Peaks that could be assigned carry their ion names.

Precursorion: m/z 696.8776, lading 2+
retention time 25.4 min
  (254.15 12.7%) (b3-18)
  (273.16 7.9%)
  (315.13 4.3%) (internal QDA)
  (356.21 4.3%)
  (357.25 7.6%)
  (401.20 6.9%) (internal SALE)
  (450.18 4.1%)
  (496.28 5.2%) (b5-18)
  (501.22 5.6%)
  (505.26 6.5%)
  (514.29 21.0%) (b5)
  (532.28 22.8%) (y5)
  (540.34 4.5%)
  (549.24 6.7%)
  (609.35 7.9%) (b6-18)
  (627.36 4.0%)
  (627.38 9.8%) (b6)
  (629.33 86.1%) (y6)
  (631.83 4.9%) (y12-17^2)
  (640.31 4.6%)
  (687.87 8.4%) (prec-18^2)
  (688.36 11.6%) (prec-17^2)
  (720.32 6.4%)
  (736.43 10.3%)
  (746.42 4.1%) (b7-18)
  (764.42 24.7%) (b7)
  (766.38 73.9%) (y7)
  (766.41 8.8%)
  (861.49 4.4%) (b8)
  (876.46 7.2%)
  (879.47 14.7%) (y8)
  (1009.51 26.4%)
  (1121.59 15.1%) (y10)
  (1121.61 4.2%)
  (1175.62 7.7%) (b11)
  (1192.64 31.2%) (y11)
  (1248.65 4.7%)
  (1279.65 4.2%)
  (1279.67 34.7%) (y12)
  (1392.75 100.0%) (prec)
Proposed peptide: LSALELHPQDAAK, near certain
Formula: C61H101N17O20
Precursor error: -0.2 ppm
Explained intensity: 80%
Cleavages seen: 8 of 12
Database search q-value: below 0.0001
From protein: Ribosomal RNA large subunit methyltransferase J (rlmJ, Q57E35)
Protein's organism: Brucella abortus
Residues whose order the peaks leave open: L4-E5, Q9-A11, A12-K13

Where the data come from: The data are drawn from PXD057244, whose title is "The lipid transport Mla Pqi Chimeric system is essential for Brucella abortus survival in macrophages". The sample was sourced from Brucella abortus. Conditions of this sample: material: cell lysate; extract: Strep-tag affinity pull-down of MpcA (MagStrep XT beads). Proteins were digested with trypsin. Analysis was carried out on timsTOF Pro.